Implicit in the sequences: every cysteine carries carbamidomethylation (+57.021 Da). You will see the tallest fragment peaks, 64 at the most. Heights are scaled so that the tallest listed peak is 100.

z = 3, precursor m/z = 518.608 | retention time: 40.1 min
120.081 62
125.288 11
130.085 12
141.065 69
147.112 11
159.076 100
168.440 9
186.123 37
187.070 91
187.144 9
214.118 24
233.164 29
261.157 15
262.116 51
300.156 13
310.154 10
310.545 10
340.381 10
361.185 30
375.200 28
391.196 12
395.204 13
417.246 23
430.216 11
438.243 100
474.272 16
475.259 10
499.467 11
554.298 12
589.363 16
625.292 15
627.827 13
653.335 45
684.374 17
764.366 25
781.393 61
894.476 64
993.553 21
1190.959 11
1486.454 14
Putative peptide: GELFNVLQSQPGHK
Certainty: high
Calculated mass: 1552.7998 Da | Protein's organism: Caenorhabditis elegans | Residues the ladder does not order: G1-E2, S9-Q10, P11-H13
Matched peaks:
438.24 y4
159.08 a2
187.07 b2
894.48 y8
120.08 immonium F
781.39 y7
262.12 internal FN
653.34 y6
186.12 internal NV-CO
361.19 internal FNV
233.16 internal LF-CO
375.20 internal LFN
764.37 y7-NH3
214.12 internal NV
993.55 y9
684.37 y12++
474.27 internal LFNV
261.16 internal LF
300.16 b3
627.83 y11++
130.09 y1-NH3
554.30 y10++
391.20 y7++
147.11 y1

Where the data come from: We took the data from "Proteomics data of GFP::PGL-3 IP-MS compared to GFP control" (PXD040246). The origin of the sample is Caenorhabditis elegans. The sample: material: embryos; treatment: heat stress (26 °C); extract: GFP-Trap immunoprecipitation. The digest was prepared with trypsin. Which instrument and fragmentation? Orbitrap Exploris 480 and HCD.